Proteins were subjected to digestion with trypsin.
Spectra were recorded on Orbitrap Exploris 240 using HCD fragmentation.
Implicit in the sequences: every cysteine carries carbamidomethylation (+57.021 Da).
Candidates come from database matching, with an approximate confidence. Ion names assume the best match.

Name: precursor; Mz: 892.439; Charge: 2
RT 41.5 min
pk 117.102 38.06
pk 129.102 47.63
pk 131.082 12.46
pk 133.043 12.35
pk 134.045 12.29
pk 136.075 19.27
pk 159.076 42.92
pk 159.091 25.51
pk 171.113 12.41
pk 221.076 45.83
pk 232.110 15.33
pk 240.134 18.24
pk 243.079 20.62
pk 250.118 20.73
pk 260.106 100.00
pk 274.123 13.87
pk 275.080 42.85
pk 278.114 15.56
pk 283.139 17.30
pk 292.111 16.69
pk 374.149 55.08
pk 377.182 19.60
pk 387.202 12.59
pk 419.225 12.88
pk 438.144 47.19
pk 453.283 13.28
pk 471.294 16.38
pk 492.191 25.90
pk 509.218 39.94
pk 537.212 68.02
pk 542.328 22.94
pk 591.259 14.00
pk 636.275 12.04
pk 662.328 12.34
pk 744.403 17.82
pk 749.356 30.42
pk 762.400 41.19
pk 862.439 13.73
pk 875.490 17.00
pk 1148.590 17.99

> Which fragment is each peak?
134.045 [y1+] | 221.076 [y2+] | 292.111 [y3+] | 762.400 [y7+] | 875.490 [y8+] | 1148.590 [y10+] | 260.106 [b2+] | 374.149 [b3+] | 537.212 [b4+] | 636.275 [b5+] | 232.110 [a2+] | 509.218 [a4+] | 131.082 [internal-AS-CO] | 159.076 [internal-AS] | 250.118 [internal-NY-CO] | 275.080 [internal-CN] | 278.114 [internal-NY] | 377.182 [internal-NYV] | 387.202 [internal-SWI] | 438.144 [internal-CNY] | 471.294 [internal-IKQT] | 133.043 [Imm-C(cam)] | 136.075 [Imm-Y] | 159.091 [Imm-W]

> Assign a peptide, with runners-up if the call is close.
VCNYVSWIKQTIASN[Deamidated] [very high]

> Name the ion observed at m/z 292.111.
m/z 292.111 represents y3+, namely the last 3 residues (ASN), charge 1+.

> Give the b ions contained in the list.
b2, b3, b4 and b5.

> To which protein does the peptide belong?
Serine protease 1 (PRSS1, P00760, Bos taurus), residues 232 to 246.

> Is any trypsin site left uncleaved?
Cleavage was missed after K9, for a total of 1.